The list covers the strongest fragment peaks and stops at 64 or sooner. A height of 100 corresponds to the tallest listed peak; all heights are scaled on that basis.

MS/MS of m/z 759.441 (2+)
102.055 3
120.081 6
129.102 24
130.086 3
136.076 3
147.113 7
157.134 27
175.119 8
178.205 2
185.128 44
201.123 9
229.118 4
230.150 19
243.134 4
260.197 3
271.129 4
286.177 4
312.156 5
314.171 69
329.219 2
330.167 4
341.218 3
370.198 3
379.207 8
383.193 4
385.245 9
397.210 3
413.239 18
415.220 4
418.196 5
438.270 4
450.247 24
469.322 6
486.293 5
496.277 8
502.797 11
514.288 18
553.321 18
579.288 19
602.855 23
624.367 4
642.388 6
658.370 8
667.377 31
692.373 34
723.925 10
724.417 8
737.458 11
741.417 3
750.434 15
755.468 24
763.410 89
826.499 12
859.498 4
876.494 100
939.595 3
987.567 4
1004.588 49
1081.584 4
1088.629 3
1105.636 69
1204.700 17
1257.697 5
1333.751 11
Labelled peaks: 175.119 -> y1 +R, 379.207 -> y3 +GF, 450.247 -> y4 +A, 579.288 -> y5 +E, 692.373 -> y6 +I, 763.410 -> y7 +A, 876.494 -> y8 +L, 1004.588 -> y9 +K, 502.797 -> y9++, 1105.636 -> y10 +T, 553.321 -> y10++, 1204.700 -> y11 +V, 602.855 -> y11++, 1333.751 -> y12 +E, 667.377 -> y12++, 723.925 -> y13++ +L, 185.128 -> b2 +AL, 314.171 -> b3 +E, 413.239 -> b4 +V, 514.288 -> b5 +T, 642.388 -> b6 +K, 755.468 -> b7 +L, 826.499 -> b8 +A, 939.595 -> b9 +I, 987.567 -> y9-NH3, 658.370 -> y12-H2O++, 496.277 -> b5-H2O, 624.367 -> b6-H2O, 737.458 -> b7-H2O, 157.134 -> a2, 286.177 -> a3, 385.245 -> a4, 486.293 -> a5, 750.434 -> parent-H2O++, 201.123 -> internal VT, 229.118 -> internal EV, 230.150 -> internal TK, 243.134 -> internal LE, 312.156 -> internal EVT-H2O, 329.219 -> internal VTK, 330.167 -> internal EVT, 102.055 -> E immonium, 120.081 -> F immonium, 724.417 -> y13++ M+1
Rank 1: ALEVTKLAIEAGFR
How sure: 99%
Modifications: none; Formula: C69H116N18O20; Intensity explained: 90%; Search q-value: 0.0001

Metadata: Recorded for this sample: run type: standard; material: synthetic tryptic peptide pool. Acquired on Orbitrap Fusion ETD with HCD. Source: synthetic peptides.